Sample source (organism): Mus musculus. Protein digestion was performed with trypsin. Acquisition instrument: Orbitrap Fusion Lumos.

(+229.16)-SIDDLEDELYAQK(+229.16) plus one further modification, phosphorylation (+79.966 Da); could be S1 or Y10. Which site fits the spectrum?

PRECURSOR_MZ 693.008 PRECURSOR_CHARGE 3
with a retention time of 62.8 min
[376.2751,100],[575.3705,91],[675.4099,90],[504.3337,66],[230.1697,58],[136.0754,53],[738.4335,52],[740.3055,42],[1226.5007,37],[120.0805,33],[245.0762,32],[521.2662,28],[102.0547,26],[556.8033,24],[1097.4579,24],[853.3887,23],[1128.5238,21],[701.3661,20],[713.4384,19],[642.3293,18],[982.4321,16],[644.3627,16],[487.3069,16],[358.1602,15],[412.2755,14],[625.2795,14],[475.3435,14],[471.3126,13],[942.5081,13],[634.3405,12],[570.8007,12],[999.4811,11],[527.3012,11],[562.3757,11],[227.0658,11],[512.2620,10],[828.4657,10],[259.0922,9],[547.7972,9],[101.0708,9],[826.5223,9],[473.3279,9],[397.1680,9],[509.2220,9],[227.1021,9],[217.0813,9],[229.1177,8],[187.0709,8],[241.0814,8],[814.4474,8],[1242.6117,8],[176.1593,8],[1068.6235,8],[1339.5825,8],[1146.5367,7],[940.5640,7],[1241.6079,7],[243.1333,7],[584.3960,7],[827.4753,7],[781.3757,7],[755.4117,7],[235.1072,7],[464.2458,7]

y4 at 738.4335, b4 at 740.3055 and b8 at 1226.5007: consistent with S1, not with Y10. site: S1 | peptide: (+229.16)-S(+79.97)IDDLEDELYAQK(+229.16).

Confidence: very strong
Peak annotations: 376.2751 is y1, 504.3337 is y2, 575.3705 is y3, 738.4335 is y4, 397.1680 is b1, 625.2795 is b3, 740.3055 is b4, 853.3887 is b5, 982.4321 is b6, 1097.4579 is b7, 1226.5007 is b8, 1339.5825 is b9, 487.3069 is y2-NH3, 412.2755 is b2-H3PO4, 527.3012 is b3-H3PO4, 642.3293 is b4-H3PO4, 755.4117 is b5-H3PO4, 999.4811 is b7-H3PO4, 1128.5238 is b8-H3PO4, 1241.6079 is b9-H3PO4, 217.0813 is int ED-CO, 227.0658 is int ED-H2O, 229.1177 is int ID, 235.1072 is int YA, 243.1333 is int LE, 245.0762 is int ED, 358.1602 is int DLE, 101.0708 is imm Q, 102.0547 is imm E, 136.0754 is imm Y, 230.1697 is cleaved tag, 1242.6117 is b9-H3PO4 isotope